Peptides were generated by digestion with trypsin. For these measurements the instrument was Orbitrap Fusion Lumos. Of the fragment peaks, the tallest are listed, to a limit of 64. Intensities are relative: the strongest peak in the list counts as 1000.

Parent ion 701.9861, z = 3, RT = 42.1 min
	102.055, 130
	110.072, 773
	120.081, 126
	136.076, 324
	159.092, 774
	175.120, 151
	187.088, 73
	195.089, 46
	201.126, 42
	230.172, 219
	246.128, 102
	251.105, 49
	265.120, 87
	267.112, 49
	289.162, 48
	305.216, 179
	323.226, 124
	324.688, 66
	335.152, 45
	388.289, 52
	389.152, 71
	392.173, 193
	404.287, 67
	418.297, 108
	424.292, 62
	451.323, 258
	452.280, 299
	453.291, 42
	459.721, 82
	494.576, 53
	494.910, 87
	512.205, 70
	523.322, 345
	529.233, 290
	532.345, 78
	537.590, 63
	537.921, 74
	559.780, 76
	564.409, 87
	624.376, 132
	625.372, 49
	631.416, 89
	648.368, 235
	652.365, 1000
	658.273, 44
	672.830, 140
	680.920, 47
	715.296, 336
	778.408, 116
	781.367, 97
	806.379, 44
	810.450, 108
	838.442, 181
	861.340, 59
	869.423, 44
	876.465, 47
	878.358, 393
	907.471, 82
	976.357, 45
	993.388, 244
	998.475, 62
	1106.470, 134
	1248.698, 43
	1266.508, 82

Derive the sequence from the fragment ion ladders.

The precursor has m/z 701.9861 and charge 3+, which gives a neutral mass of 2102.936 Da.

y series, reading in from the C-terminus, initial value water plus a proton (19.018):
y1 175.120: +156.102 = R
y2 335.152: +160.032 = C(+57.02)
y3 392.173: +57.021 = G
y4 529.233: +137.060 = H
y5 658.273: +129.040 = E
y6 715.296: +57.023 = G
y7 878.358: +163.062 = Y
y8 993.388: +115.030 = D
y9 1106.470: +113.082 = L/I
y10 1266.508: +160.038 = C(+57.02)
Mass difference, last y ion to MH+: 837.44 = a gap, left open

b series, N-terminal end first, starting from the mass of a proton (1.007):
b1 452.280: +451.273 = F with the terminal +304.21
b2 523.322: +71.042 = A
b3 652.365: +129.043 = E
b4 838.442: +186.077 = W
b5 998.475: +160.033 = C(+57.02)

The match is [TMTpro]-FAEWC[Carbamidomethyl]LDYGEHGC[Carbamidomethyl]R (calculated mass 2102.926 Da). Note that the steps do not separate L from I.

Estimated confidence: 99%
Peak assignments:
imm E	102.055
imm H	110.072
imm F	120.081
imm Y	136.076
imm W	159.092
y1	175.120
internal HG	195.089
y4^2	265.120
internal EH	267.112
intact tag	305.216
y2	335.152
internal C[Carbamidomethyl]LD	389.152
y3	392.173
a1	424.292
b1	452.280
y4-NH3	512.205
b2	523.322
y4	529.233
a3	624.376
b3	652.365
y5	658.273
y6	715.296
a4	810.450
b4	838.442
y7-NH3	861.340
y7	878.358
y8-NH3	976.357
y8	993.388
b5	998.475
y9	1106.470
y10	1266.508